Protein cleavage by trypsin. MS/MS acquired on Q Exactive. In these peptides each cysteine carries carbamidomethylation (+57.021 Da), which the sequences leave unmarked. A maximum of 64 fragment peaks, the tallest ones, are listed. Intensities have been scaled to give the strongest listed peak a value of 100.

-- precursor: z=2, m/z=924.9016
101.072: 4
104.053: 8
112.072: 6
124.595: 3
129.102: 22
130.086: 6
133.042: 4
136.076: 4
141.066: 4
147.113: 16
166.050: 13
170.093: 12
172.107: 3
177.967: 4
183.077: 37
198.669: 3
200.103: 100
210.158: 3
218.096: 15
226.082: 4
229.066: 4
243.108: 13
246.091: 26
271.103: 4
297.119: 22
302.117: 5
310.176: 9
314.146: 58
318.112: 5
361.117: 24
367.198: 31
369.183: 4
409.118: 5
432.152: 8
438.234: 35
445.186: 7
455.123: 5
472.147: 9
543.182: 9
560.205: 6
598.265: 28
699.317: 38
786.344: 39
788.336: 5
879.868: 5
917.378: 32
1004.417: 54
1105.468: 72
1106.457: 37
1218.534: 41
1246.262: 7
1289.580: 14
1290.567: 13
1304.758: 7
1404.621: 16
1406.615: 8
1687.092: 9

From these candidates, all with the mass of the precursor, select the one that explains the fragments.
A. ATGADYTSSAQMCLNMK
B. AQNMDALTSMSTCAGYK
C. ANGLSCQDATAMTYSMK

B. Ion matches (b and y): 1 for A, 17 for B and 3 for C.

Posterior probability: 99%
Peak annotations:
y(1): 147.113
y(2): 310.176
y(3): 367.198
y(4): 438.234
y(5): 598.265
y(6): 699.317
y(7): 786.344
y(8): 917.378
y(9): 1004.417
y(10): 1105.468
y(11): 1218.534
y(12): 1289.580
y(13): 1404.621
b(2): 200.103
b(3): 314.146
b(4): 445.186
b(5): 560.205
y(1)-H2O: 129.102
y(1)-NH3: 130.086
b(2)-NH3: 183.077
b(3)-NH3: 297.119
b(5)-NH3: 543.182
a(2): 172.107
NM-CO internal: 218.096
QN internal: 243.108
NM internal: 246.091
MDA internal: 318.112
NMD internal: 361.117
NMDA internal: 432.152
immonium Q: 101.072
immonium M: 104.053
immonium C(cam): 133.042
immonium Y: 136.076